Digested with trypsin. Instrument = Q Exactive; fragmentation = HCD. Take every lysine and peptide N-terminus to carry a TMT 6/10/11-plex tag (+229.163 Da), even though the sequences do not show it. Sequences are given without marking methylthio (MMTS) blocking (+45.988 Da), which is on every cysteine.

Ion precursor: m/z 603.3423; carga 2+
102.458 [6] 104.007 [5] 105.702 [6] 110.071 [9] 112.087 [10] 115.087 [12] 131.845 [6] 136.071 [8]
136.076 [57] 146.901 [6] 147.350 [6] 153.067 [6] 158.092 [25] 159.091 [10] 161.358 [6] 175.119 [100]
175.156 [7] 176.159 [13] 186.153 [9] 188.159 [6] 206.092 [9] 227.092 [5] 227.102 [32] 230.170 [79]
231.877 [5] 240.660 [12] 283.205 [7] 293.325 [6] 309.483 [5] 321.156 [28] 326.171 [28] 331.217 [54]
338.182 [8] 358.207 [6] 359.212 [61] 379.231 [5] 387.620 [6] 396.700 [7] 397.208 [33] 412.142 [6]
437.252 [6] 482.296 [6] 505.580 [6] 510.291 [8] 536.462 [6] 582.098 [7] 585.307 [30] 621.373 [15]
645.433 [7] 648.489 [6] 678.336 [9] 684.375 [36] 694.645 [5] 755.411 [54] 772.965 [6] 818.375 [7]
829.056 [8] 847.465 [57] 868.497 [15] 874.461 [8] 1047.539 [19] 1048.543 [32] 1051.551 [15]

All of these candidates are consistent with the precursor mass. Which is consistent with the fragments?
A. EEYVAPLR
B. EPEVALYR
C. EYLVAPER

Pick B, EPEVALYR.

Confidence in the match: 0.99
Fragment annotation: imm(R-NH3) = 112.087 | imm(Y) = 136.076 | y1-NH3 = 158.092 | y1 = 175.119 | int PE = 227.102 | intact tag = 230.170 | y2-NH3 = 321.156 | int PEV = 326.171 | a1 = 331.217 | y2 = 338.182 | b1 = 359.212 | int PEVA = 397.208 | int PEVAL = 510.291 | b3 = 585.307 | y5 = 621.373 | b4 = 684.375 | b5 = 755.411 | y7 = 847.465 | b6 = 868.497